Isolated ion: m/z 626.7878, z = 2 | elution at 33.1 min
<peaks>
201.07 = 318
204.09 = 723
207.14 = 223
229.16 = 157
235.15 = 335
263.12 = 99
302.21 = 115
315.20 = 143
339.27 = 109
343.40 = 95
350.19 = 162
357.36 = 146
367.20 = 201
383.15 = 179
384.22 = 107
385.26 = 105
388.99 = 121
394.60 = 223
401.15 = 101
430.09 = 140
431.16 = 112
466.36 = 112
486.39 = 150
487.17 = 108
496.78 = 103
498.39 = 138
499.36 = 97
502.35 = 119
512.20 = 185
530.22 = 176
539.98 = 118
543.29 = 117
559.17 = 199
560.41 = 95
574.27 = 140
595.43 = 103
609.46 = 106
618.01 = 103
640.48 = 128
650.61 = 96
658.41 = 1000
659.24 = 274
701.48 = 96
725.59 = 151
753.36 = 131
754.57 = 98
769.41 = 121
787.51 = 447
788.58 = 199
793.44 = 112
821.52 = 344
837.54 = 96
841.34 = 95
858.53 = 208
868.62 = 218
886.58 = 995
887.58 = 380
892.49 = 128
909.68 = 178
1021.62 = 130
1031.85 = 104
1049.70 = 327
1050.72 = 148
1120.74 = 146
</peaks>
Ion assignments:
201.07,a2
204.09,y2
229.16,b2
339.27,b3-H2O
350.19,y3-NH3
357.36,b3
367.20,y3
466.36,y4
486.39,b4
543.29,b5
595.43,y5
618.01,prec-H2O^2+
640.48,b6-H2O
658.41,b6
659.24,b6 M+1
769.41,b7-H2O
787.51,b7
788.58,b7 M+1
886.58,b8
887.58,b8 M+1
1049.70,b9
1050.72,b9 M+1
1120.74,b10
Possible identities: {"DLKEGDEVYAN": "99%"}
Elemental formula: C53H81N13O22
Calculated monoisotopic mass: 1251.5619 Da
Mass error: -0.7 ppm
Species: Arabidopsis thaliana
Neutral mass: 1251.561 Da
Termini: one end was not made by the enzyme
Residues whose order the peaks leave open: D1-L2

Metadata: The sample material stems from Arabidopsis thaliana. Sample details: genotype: DCS4 overexpression (Flag tag); treatment: immunoprecipitation bait DCS4 (Flag tag). enzyme=trypsin. The instrument was Orbitrap Fusion, and the fragmentation method was HCD. Low-resolution MS/MS; allow 0.5 m/z on fragment masses.